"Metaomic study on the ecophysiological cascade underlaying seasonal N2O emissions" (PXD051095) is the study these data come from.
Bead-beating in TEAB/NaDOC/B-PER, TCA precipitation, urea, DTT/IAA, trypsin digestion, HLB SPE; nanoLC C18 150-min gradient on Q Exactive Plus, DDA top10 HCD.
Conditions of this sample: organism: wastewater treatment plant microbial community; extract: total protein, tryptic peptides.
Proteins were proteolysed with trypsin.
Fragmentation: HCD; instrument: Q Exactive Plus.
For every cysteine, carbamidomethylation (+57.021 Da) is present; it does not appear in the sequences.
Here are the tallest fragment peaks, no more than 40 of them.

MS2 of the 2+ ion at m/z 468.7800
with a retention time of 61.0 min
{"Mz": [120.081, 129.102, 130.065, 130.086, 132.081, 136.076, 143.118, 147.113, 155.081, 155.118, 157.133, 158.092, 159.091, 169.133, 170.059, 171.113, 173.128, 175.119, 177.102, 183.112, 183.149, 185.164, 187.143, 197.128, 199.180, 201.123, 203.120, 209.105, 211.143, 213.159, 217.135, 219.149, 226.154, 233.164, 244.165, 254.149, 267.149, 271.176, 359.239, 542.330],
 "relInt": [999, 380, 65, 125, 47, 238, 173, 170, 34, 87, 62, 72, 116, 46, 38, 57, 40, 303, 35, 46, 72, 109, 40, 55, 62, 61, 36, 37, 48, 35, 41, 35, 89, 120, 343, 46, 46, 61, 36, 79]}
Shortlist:
- (-17.03)-QAVLGAGLPK (90%)
Formula: C43H73N11O12
Precursor error: +1.5 ppm
Explained intensity: 28%
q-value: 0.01
Order not shown by the fragments: Q1-L4, G5-L8
Peak annotations: 129.102 [y1-H2O]; 244.165 [y2]; 147.113 [y1]; 130.086 [y1-NH3]; 226.154 [y2-H2O]; 542.330 [y6]; 254.149 [a3]; 155.081 [a2]